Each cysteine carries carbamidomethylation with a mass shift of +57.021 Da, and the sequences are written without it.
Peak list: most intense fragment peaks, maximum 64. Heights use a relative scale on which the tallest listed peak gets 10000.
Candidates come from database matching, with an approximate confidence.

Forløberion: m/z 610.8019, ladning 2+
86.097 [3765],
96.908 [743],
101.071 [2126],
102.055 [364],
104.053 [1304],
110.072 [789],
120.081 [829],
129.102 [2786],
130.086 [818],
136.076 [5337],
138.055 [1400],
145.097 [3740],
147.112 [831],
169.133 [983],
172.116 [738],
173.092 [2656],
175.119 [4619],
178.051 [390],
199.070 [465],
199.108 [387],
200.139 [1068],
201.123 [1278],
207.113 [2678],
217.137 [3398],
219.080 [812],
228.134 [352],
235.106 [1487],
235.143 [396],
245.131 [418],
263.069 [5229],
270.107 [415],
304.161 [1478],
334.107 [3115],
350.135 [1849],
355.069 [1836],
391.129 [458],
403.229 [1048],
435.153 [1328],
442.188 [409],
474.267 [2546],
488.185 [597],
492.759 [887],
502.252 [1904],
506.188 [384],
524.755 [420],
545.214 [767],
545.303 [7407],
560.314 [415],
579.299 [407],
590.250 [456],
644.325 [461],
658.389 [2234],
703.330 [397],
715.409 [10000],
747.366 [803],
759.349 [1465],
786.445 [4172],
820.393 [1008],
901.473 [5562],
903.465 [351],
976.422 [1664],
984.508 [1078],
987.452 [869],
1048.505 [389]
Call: TAM[Oxidation]DAGIAAVER
Conf.: 99%
Modified residues: oxidation on M3
Theoretical neutral mass: 1219.5867 Da
Precursor mass error: +2.1 ppm
Cleavages seen: 10 of 11
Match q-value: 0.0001
Peak labels:
86.097  imm L/I
102.055  imm E
104.053  imm M
145.097  a2+
173.092  b2+
175.119  y1+
219.080  internal-AM[Oxidation]
263.069  internal-M[Oxidation]D
304.161  y2+
334.107  internal-AM[Oxidation]D
391.129  internal-M[Oxidation]DAG
403.229  y3+
435.153  b4+
474.267  y4+
488.185  b5-H2O+
492.759  y10-CH4SO++
506.188  b5+
524.755  y10++
545.303  y5+
658.389  y6+
715.409  y7+
786.445  y8+
901.473  y9+
984.508  y10-CH4SO+
1048.505  y10+

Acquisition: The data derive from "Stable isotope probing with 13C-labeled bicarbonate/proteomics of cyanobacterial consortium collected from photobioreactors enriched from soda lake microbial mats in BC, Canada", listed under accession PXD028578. enzyme=trypsin. Spectra were recorded on Q Exactive using HCD fragmentation.